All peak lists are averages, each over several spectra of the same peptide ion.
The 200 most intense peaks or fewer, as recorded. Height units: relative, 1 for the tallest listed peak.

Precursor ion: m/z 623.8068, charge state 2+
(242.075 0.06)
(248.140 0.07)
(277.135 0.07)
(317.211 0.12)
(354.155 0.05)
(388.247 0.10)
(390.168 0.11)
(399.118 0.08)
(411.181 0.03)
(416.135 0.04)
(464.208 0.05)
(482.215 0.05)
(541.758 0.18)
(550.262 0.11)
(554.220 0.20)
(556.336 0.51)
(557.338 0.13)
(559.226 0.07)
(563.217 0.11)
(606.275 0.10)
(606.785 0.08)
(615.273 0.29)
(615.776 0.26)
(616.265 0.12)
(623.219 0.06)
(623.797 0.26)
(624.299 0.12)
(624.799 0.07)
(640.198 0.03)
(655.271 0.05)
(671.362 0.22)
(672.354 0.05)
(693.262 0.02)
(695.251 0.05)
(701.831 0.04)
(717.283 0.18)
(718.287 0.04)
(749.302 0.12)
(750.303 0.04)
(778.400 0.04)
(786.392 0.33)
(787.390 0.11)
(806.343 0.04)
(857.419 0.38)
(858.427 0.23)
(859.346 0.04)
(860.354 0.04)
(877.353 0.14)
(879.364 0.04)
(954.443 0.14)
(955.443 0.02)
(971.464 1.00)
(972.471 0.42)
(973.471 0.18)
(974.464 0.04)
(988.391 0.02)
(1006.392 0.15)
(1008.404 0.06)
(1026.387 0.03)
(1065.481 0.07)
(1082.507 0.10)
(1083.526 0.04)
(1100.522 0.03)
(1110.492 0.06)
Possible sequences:
1. FQNADDPAAGIK (confidence 99%)
Elemental formula: C54H83N15O19 | Monoisotopic mass: 1245.5990 Da | Share of listed intensity explained: 68% | Bonds covered: 8 of 11
Annotation: 248.14 a2+, 317.21 y3+, 388.25 y4+, 390.17 b3+, 416.14 internal-NADD, 541.76 y11-NH3++, 550.26 y11++, 556.34 y6+, 557.34 y6+ 13C, 615.27 parent-NH3++, 615.78 parent-NH3++ 13C, 623.80 parent++, 624.30 parent++ 13C, 624.80 parent++ 13C2, 671.36 y7+, 672.35 y7+ 13C, 786.39 y8+, 787.39 y8+ 13C, 857.42 y9+, 858.43 y9+ 13C, 859.35 b8+, 954.44 y10-NH3+, 955.44 y10-NH3+ 13C, 971.46 y10+, 972.47 y10+ 13C, 973.47 y10+ 13C2, 974.46 y10+ 13C3

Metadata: This one is from Zea mays. Precursors were fragmented using CID.